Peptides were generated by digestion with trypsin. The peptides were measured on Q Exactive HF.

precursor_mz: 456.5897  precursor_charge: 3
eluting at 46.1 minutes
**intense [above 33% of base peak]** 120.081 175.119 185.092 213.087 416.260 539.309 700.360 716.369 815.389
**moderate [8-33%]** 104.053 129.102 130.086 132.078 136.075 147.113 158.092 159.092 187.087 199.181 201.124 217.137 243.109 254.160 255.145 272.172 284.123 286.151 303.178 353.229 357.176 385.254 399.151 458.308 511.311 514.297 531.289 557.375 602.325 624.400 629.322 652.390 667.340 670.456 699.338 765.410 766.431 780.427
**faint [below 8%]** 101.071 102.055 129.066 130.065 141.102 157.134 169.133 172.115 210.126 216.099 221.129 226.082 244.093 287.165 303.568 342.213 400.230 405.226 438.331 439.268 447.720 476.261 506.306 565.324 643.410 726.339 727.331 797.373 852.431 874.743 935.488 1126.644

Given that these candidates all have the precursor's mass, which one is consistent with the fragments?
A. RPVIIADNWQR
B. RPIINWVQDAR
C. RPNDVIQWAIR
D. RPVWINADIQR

Option: D; peptide: RPVWINADIQR. Totals of matched b and y ions: 4 for A, 2 for B, 2 for C and 11 for D.

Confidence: secure, 99%
Interpreted peaks: 101.071 immonium Q; 158.092 y1-NH3; 159.092 immonium W; 175.119 y1; 254.160 b2; 286.151 y2-NH3; 303.178 y2; 353.229 b3; 357.176 int(DIQ); 416.260 y3; 511.311 a4; 531.289 y4; 539.309 b4; 602.325 y5; 624.400 a5; 652.390 b5; 699.338 y6-NH3; 716.369 y6; 766.431 b6